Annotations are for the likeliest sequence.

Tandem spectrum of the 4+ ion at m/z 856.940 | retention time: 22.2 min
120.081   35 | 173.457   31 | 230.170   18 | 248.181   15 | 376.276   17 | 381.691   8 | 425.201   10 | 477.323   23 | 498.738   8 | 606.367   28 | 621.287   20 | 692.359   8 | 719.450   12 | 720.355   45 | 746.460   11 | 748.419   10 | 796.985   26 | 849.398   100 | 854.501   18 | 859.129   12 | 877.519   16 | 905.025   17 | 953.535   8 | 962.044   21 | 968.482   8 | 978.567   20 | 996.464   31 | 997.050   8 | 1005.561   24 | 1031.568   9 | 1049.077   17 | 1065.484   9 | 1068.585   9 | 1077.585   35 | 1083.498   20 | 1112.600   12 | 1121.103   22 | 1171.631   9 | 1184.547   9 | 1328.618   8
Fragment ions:
ion	m/z
imm(F)	120.08
cleaved tag	230.17
y1	376.28
y2	477.32
y3	606.37
b4	621.29
a5	692.36
y4	719.45
b5	720.36
y10(2+)	746.46
y11(2+)	796.99
b6	849.40
y12(2+)	854.50
y6	877.52
y13(2+)	905.03
y14-17(2+)	953.54
y14(2+)	962.04
y7	978.57
b7	996.46
y15-17(2+)	997.05
y15(2+)	1005.56
y16(2+)	1049.08
b8-18	1065.48
y17-18(2+)	1068.59
y17(2+)	1077.59
b8	1083.50
y18(2+)	1121.10
y19(2+)	1171.63
b9	1184.55
Best hit: (tmt)-SC(cam)SGVEFSTSGSSNTDTGK(tmt)VTGTLETK(tmt)
Certainty: very high
PTMs: a TMT 6/10/11-plex tag on the N-terminus, carbamidomethylation on C2, a TMT 6/10/11-plex tag on K19 and a TMT 6/10/11-plex tag on K27
Elemental formula: C134[13C]12H241N34[15N]3O54S
Theoretical neutral mass: 3423.7284 Da
Intensity explained: 83%
Backbone bonds with an ion: 20 of 26
From protein: Non-selective voltage-gated ion channel VDAC2 (VDAC2, P45880)
Location: 46-72
Observed mass: 3423.731 Da

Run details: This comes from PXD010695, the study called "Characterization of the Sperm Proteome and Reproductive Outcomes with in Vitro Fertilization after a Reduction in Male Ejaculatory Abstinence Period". The sample material stems from Homo sapiens. The sample: material: sperm from semen; clinical group: normal. The enzyme used for digestion was trypsin. The measurements used Orbitrap Fusion as the mass spectrometer and HCD for fragmentation.